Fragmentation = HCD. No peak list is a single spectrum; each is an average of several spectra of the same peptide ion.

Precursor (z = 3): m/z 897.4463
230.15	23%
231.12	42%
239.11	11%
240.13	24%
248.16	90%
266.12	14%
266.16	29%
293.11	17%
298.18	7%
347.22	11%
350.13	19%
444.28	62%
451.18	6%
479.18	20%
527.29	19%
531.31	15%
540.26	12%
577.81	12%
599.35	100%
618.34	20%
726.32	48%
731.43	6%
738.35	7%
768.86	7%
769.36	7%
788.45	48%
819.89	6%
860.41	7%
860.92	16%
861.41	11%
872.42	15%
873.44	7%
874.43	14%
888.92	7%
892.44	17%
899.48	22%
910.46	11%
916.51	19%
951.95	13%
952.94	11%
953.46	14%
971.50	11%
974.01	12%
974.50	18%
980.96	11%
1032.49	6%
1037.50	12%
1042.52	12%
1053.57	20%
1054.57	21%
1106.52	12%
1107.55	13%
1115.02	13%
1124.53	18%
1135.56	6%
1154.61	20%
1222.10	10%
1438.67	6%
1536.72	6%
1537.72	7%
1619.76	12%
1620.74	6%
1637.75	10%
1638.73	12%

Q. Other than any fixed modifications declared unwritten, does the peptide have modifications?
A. Negative.

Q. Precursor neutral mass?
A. Take the m/z, subtract 1.00728, multiply what remains by 3, and you get 2689.317 Da.

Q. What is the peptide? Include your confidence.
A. {"ADYEKHKVYACEVTHQGLSSPVTK": "99%"}

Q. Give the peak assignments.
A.
  230.15 y2-H2O
  239.11 int TH
  248.16 y2
  266.12 int HQ
  266.16 y5++
  293.11 int YE
  298.18 int PVT
  347.22 y3
  350.13 b3
  444.28 y4
  451.18 a4
  479.18 b4
  527.29 y10++
  531.31 y5
  577.81 y11++
  618.34 y6
  726.32 b6-H2O
  731.43 y7
  768.86 b13++
  769.36 b13++ isotope
  788.45 y8
  860.41 y16++
  872.42 b7
  873.44 b7 isotope
  899.48 y9-NH3
  916.51 y9
  951.95 b16++
  971.50 b8
  974.01 y18++
  974.50 y18++ isotope
  1042.52 y19++
  1053.57 y10
  1054.57 y10 isotope
  1115.02 b20-H2O++
  1154.61 y11
  1222.10 b22++
  1536.72 b13
  1537.72 b13 isotope
  1619.76 b14-H2O
  1620.74 b14-NH3
  1637.75 b14
  1638.73 b14 isotope